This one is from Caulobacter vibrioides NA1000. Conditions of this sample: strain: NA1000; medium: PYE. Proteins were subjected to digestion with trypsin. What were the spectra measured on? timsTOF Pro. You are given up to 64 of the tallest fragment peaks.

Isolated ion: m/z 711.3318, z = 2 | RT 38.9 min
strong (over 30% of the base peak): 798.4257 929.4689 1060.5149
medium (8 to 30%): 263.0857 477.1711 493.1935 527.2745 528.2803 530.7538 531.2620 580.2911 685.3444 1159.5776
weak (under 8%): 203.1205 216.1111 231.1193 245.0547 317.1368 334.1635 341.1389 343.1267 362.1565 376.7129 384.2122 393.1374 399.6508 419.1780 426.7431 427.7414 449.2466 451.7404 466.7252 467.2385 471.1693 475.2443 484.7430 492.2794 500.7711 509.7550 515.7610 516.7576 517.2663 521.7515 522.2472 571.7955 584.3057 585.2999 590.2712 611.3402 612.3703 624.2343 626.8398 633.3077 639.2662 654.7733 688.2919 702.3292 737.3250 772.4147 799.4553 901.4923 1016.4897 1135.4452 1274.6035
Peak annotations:
y2+ +DE: 263.0857
y3+ +V: 362.1565
y4+ +M: 493.1935
y5+ +M: 624.2343
y6+ +L: 737.3250
b2+ +C[+57.0215]R: 317.1368
b4+ +PI: 527.2745
b5+ +G: 584.3057
b6+ +T: 685.3444
b7+ +L: 798.4257
b8+ +M: 929.4689
b9+ +M: 1060.5149
b9++: 530.7538
b10+ +V: 1159.5776
b10++: 580.2911
b11+ +D: 1274.6035
b9-H2O++: 521.7515
b9-NH3++: 522.2472
precursor-H2O++: 702.3292
First choice: C[+57.0215]RPIGTLMMVDE
Confidence in the match: 99%
Not ruled out: nothing close
Calculated mass: 1420.6513 Da
Share of listed intensity explained: 66%
Backbone bonds with an ion: 9 of 11
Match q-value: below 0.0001
Protein: Inorganic pyrophosphatase (ppa, Q9AC20)
Position in protein: 88-99
Neutral mass: 1420.649 Da
Peptide ends: one end was not made by the enzyme
Order not shown by the fragments: C1-R2, P3-I4